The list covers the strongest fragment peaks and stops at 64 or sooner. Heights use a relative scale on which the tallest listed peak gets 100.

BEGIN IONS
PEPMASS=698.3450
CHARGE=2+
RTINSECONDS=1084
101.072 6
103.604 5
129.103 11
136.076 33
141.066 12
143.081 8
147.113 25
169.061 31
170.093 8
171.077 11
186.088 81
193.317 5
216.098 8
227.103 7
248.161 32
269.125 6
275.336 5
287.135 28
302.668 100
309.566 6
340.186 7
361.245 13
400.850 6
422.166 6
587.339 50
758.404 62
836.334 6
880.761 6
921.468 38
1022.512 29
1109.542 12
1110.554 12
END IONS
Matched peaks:
147.113 → y1
248.161 → y2
361.245 → y3
587.339 → y5
758.404 → y7
921.468 → y8
1022.512 → y9
1109.542 → y10
186.088 → b2
287.135 → b3
129.103 → y1-H2O
169.061 → b2-NH3
269.125 → b3-H2O
216.098 → internal NT
227.103 → internal PE
340.186 → internal PEI
136.076 → imm Y
1110.554 → y10 M+1
Likeliest peptide: ANTSTYGNPEITK [very high, 99%]
Modified residues: none; Precursor error: +5.5 ppm; Cleavages seen: 9 of 12; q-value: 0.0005; Precursor neutral mass: 1394.675 Da; Order taken from the database: A1-N2, G7-N8, P9-E10

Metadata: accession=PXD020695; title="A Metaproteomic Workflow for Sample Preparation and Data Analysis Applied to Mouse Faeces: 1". Methodological study of metaproteomics on mouse faeces, assessing sample preparation (with or without low speed centrifugation to remove debris) and data analysis strategies such as metagenome-derived versus single-organism databases and one- versus two-step searches. Metaproteome results are compared with metagenome taxonomy and function. Conditions of this sample: organism: mouse gut metagenome; material: faeces. The digesting enzyme was trypsin. MS/MS on Q Exactive HF, fragmentation by HCD.